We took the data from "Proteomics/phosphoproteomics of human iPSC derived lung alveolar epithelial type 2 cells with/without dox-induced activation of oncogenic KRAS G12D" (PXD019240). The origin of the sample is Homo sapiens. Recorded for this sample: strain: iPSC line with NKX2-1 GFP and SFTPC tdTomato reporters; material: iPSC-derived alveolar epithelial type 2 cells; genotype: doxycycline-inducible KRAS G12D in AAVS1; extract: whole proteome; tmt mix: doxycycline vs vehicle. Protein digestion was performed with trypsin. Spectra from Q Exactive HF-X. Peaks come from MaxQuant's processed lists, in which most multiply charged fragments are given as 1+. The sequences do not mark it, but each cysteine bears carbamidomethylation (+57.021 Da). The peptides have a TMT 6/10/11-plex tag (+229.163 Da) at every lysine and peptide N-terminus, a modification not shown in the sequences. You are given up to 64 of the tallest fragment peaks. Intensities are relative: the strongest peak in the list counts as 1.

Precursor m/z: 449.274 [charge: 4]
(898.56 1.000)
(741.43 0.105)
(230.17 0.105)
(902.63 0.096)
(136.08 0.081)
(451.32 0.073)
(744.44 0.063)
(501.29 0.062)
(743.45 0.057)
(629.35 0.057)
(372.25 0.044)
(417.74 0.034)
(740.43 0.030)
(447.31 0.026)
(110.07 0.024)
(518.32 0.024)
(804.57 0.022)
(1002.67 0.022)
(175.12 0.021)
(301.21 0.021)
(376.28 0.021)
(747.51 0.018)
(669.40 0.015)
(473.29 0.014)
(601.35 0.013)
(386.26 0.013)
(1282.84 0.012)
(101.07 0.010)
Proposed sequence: AAEQYTPKAK
Reliability: confident, 99%
Explained intensity: 27%; Cleavages seen: 9 of 9; Order taken from the database: none
Peak identities: 101.07 -> Q immonium; 136.08 -> Y immonium; 230.17 -> whole tag; 301.21 -> b1; 372.25 -> b2; 376.28 -> y1; 447.31 -> y2; 451.32 -> y4++; 473.29 -> a3; 501.29 -> b3; 601.35 -> a4; 629.35 -> b4; 804.57 -> y3; 1002.67 -> y5